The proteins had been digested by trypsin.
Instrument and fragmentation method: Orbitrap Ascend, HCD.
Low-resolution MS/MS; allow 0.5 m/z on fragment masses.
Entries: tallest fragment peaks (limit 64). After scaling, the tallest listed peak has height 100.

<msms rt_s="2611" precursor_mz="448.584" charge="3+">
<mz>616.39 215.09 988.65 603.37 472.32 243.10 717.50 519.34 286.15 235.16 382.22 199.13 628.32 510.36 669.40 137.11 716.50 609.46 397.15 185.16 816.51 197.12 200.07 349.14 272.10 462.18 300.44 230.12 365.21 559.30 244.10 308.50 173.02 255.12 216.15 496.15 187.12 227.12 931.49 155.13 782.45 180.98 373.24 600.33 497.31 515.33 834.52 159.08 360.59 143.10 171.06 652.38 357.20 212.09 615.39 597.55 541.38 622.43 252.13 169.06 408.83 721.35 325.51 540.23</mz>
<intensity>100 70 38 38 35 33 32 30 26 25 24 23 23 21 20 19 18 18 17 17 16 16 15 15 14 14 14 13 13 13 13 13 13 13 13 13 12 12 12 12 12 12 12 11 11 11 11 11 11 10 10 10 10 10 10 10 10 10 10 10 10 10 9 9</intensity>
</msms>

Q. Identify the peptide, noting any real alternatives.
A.
1. IELGDVTPHNIK(+8.01)	99%

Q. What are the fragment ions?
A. 137.11: y1-H2O+, 155.13: y1+, 215.09: a2+, 243.10: b2+, 382.22: y3+, 408.83: y7++, 510.36: b5-H2O+, 519.34: y4+, 616.39: y5+, 717.50: y6+, 816.51: y7+, 931.49: y8+, 988.65: y9+